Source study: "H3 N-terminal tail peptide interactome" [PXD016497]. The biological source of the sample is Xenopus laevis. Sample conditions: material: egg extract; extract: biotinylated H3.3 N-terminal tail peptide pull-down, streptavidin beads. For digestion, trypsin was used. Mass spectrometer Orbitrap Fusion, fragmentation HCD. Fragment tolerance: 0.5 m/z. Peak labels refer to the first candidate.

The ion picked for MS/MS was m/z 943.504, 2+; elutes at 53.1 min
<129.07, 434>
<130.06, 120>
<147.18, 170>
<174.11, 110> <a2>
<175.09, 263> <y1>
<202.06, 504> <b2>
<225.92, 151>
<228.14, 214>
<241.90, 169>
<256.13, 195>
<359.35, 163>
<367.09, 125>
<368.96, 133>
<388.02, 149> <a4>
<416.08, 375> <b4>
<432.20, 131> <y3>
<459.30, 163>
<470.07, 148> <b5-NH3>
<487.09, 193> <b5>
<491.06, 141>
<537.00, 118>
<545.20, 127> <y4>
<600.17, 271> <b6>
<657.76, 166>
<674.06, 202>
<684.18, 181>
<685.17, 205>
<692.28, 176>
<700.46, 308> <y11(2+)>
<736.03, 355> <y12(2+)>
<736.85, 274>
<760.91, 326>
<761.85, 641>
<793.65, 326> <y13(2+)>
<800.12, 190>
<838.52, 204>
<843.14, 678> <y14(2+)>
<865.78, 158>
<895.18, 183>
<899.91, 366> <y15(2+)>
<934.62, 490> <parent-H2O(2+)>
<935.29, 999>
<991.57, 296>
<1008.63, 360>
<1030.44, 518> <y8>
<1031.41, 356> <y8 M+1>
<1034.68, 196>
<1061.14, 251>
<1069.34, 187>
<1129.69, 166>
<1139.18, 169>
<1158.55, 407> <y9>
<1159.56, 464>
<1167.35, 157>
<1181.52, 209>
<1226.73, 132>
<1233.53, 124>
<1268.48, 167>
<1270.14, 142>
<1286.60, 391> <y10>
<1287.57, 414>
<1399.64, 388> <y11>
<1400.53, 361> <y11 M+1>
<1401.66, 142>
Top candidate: SNVDALQKEINELKER
Est. probability: 99%
Alternative assignments: none found
Modified residues: none | Formula: C79H136N24O29 | Intensity explained: 42% | Bond coverage: 11 of 15 | Residues whose order the peaks leave open: E9-E12, K14-E15